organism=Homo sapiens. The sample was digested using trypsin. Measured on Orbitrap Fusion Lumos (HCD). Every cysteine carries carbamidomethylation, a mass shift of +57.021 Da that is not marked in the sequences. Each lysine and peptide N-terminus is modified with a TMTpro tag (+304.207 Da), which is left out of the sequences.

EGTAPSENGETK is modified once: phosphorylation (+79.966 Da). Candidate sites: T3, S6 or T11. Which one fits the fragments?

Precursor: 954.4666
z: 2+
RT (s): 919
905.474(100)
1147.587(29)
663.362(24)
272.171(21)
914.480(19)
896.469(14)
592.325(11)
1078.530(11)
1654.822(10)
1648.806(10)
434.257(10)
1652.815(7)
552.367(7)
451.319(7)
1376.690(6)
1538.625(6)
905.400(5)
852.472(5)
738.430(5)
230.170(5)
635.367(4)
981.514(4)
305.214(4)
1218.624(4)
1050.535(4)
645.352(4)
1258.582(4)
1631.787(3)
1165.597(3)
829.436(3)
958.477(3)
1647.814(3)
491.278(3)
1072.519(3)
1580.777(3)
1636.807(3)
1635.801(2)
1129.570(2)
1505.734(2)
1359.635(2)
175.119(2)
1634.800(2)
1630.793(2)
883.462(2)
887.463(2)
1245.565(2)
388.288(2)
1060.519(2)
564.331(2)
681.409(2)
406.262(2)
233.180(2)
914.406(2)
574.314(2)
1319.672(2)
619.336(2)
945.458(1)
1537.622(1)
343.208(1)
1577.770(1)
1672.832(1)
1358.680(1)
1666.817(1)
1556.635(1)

b3 at 592.325, b4 at 663.362 and y8 at 1245.565: consistent with S6, not with T3. Modification at S6 explains y2 at 552.367, y4 at 738.430 and y5 at 852.472; modification at T11 does not. Localized to S6: EGTAPS(ph)ENGETK.

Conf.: 0.99
Ion assignments:
intact tag 305.21
a1 406.26
b1 434.26
y1 451.32
b2 491.28
y2 552.37
a3 564.33
b3-H2O 574.31
b3 592.33
a4 635.37
b4-H2O 645.35
b4 663.36
y3 681.41
y4 738.43
b6-H3PO4 829.44
y5 852.47
p-H3PO4^2 905.47
p-H2O^2 945.46
b7-H3PO4 958.48
y6 981.51
y7-H3PO4 1050.54
b8-H3PO4 1072.52
y8-H3PO4 1147.59
y9-H3PO4 1218.62
y8 1245.57
b10-H3PO4 1258.58
y10-H3PO4 1319.67
b11-H3PO4 1359.64
y11-H3PO4 1376.69